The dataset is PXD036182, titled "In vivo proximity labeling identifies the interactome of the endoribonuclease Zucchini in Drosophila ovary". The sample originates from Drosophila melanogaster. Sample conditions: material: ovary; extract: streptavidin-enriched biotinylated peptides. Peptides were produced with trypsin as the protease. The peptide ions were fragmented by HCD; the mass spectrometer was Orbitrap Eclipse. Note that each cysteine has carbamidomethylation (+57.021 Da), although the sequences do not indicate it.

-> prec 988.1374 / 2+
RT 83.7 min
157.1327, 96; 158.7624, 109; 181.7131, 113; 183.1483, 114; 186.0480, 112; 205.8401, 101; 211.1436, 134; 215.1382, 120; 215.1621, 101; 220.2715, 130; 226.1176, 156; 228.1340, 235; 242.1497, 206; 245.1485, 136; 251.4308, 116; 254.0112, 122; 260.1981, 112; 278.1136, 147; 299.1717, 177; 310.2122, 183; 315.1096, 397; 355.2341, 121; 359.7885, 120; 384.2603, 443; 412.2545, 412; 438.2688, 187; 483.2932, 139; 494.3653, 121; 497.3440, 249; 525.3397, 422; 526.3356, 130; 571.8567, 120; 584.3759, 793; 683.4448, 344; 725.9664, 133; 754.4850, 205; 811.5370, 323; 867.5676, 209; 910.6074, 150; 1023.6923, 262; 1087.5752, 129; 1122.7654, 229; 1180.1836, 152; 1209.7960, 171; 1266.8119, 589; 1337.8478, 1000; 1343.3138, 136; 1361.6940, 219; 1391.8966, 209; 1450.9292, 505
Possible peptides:
1) GLGLAIIAGSVLVKVPQVLK - confident
PTMs: none | Calculated mass: 1974.2605 Da | Mass error: -0.1 ppm | Intensity explained: 64% | Cleavages seen: 13 of 19 | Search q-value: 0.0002 | From protein: Mannose-P-dolichol utilization defect 1 protein homolog (CG3792, Q9VMW8) | Residues: 40-59 | Organism: Drosophila melanogaster | Neutral mass: 1974.260 Da | Residues the ladder does not order: G1-G3, L4-A5, P16-V18, L19-K20
Peak assignments: 226.1176 = int PQ, 228.1340 = b3, 242.1497 = int GLA, 260.1981 = y2, 355.2341 = int LGLA, 384.2603 = a5, 412.2545 = b5, 438.2688 = int PQVL, 497.3440 = a6, 525.3397 = b6, 584.3759 = y5, 683.4448 = y6, 725.9664 = y14^2+, 811.5370 = y7, 910.6074 = y8, 1023.6923 = y9, 1122.7654 = y10, 1209.7960 = y11, 1266.8119 = y12, 1337.8478 = y13, 1391.8966 = b15, 1450.9292 = y14